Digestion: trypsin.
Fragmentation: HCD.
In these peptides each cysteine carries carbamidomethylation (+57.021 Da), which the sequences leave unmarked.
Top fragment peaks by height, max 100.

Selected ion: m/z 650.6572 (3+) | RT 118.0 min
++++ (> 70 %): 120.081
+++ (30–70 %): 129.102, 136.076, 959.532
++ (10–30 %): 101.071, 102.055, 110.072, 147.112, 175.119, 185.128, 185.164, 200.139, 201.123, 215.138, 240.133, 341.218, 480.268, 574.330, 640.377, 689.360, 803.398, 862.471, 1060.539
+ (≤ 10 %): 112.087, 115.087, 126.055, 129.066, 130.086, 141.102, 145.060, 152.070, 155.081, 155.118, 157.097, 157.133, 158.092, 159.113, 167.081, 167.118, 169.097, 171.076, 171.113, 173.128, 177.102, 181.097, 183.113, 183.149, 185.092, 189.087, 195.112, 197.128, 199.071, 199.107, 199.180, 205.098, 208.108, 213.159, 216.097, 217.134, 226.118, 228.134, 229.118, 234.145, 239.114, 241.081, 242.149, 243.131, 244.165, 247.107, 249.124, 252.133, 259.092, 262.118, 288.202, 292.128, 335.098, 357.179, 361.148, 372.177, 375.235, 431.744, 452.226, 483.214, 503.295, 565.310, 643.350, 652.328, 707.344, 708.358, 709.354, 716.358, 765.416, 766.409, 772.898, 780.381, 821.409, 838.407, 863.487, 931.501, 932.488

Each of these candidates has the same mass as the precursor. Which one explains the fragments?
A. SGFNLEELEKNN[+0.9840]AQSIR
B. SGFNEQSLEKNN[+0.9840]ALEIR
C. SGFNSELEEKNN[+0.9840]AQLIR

A, sequence SGFNLEELEKNN[+0.9840]AQSIR.

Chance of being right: 98%
Identified fragments:
101.071 Imm-Q
102.055 Imm-E
112.087 Imm-R-NH3
120.081 Imm-F
145.060 b2
158.092 y1-NH3
175.119 y1
288.202 y2
292.128 b3
357.179 int NLE
372.177 int LEE
375.235 y3
503.295 y4
574.330 y5
689.360 y6
707.344 y12-H2O++
716.358 y12++
772.898 y13++
803.398 y7
821.409 y14-NH3++
931.501 y8
1060.539 y9